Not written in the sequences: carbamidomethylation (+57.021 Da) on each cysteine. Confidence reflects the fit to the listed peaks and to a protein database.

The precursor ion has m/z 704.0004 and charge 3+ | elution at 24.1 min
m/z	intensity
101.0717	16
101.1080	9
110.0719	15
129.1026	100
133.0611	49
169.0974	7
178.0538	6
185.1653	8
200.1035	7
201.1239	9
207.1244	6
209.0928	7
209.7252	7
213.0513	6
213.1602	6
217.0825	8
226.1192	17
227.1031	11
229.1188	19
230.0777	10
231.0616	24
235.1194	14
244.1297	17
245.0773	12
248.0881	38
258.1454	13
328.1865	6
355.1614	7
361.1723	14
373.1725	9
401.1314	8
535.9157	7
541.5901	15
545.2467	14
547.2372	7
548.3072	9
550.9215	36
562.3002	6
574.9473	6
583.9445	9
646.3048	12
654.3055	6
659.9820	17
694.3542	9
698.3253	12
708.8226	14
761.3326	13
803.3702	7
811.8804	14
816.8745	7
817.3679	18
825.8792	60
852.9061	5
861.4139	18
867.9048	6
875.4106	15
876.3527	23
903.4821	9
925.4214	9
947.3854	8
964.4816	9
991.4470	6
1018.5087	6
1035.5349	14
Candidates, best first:
#1 KDESSVDDAQANRPHVLDN	99%
PTMs: none
Chemical formula: C85H136N28O35
Error: +3.4 ppm
Neutral mass: 2108.979 Da
Assigned peaks:
133.06: y1
248.09: y2
361.17: y3
694.35: y6
1035.53: y9
991.45: y18²⁺
244.13: b2
373.17: b3
547.24: b5
646.30: b6
761.33: b7
876.35: b8
708.82: b13²⁺
825.88: b15²⁺
875.41: b16²⁺
230.08: y2-H2O
231.06: y2-NH3
1018.51: y9-NH3
925.42: y17-NH3²⁺
226.12: b2-H2O
227.10: b2-NH3
355.16: b3-H2O
816.87: b15-H2O²⁺
817.37: b15-NH3²⁺
101.11: a1
698.33: parent-NH3³⁺
185.17: int. VL-CO
200.10: int. AQ
201.12: int. LD-CO
207.12: int. PH-CO
213.16: int. VL
217.08: int. ES
229.12: int. LD
235.12: int. PH
245.08: int. DE
328.19: int. VLD
562.30: int. PHVLD
101.07: imm(Q)
110.07: imm(H)

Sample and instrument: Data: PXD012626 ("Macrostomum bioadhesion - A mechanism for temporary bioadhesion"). The biological material was derived from Macrostomum lignano. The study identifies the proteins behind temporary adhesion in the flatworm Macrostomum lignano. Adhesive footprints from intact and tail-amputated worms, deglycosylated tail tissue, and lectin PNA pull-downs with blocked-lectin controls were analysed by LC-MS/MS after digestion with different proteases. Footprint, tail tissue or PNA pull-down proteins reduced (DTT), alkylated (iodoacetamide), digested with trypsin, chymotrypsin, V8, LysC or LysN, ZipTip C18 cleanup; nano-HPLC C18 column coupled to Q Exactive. Conditions of this sample: strain: DV1; material: tail tissue; extract: deglycosylated. Cleaved with Lys-N. Precursors were fragmented using HCD; instrument: Q Exactive.